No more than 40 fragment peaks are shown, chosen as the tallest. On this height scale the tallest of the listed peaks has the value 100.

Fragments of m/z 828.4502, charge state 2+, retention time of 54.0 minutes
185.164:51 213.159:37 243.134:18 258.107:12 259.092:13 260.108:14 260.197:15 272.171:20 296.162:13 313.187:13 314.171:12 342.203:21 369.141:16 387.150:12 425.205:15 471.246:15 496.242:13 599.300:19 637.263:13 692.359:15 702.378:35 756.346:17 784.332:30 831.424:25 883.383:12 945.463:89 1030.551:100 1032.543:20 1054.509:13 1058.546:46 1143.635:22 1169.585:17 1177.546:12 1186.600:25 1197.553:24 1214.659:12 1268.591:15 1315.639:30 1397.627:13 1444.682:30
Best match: QALEALPQLSSGADKK
Chance of being right: 90%
Other candidates: none in contention
Elemental formula: C71H122N20O25 | Precursor mass error: -1.9 ppm | Bonds covered: 4 of 15 | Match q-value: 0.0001 | Protein match: Exocyst complex component 2 (EXOC2, Q96KP1) | Position in protein: 879-894
What each peak is: [(296.162, "b3-NH3+"), (313.187, "b3+"), (314.171, "internal ALE"), (425.205, "b4-NH3+"), (496.242, "b5-NH3+"), (692.359, "y7+"), (1030.551, "y10+"), (1143.635, "y11+")]
Probably co-isolated: VLEEQINEGEQQLK (2+), giving b2+ 213.159, y2+ 260.197, b3+ 342.203, b4+ 471.246, b5+ 599.300, y6+ 702.378, y7+ 831.424, y8+ 945.463, y9+ 1058.546, y10+ 1186.600, y11+ 1315.639, y12+ 1444.682

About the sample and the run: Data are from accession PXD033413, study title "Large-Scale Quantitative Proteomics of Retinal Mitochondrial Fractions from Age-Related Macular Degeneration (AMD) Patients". The sample was obtained from Homo sapiens. Conditions of this sample: material: retinal pigment epithelium, organelle-enriched fraction; clinical group: early AMD (Minnesota Grading System stage 2). The protease here was trypsin. Acquisition was done on Orbitrap Fusion Lumos.